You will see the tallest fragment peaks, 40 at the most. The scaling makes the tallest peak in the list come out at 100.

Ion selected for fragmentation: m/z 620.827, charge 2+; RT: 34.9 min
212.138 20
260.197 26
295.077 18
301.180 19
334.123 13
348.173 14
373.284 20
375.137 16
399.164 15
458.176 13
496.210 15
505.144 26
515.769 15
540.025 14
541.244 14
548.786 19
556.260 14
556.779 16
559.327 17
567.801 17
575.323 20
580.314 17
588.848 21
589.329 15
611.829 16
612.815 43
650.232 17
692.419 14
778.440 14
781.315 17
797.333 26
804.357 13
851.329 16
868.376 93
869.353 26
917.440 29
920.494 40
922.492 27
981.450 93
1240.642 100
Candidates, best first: {"KQDM(+15.99)MFAILK": "leaning", "KQDMM(+15.99)FAILK": "doubtful"}
From protein: Transcription termination factor Rho (rho, A0A0H3CG88)
Peak identities for the leading candidate: 260.197 = y2 +LK | 373.284 = y3 +I | 556.779 = y9^2+ | 797.333 = b6 | 399.164 = b6^2+ | 868.376 = b7 +A | 981.450 = b8 +I | 920.494 = y8-CH4SO | 851.329 = b7-NH3 | 611.829 = p-H2O^2+ | 1240.642 = p

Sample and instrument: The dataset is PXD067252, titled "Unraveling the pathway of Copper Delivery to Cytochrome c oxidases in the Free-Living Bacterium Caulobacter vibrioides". Organism(s): Caulobacter vibrioides NA1000. Conditions of this sample: strain: NA1000; material: whole cells. The peptides come from proteins digested with trypsin. Spectra were acquired on timsTOF Pro.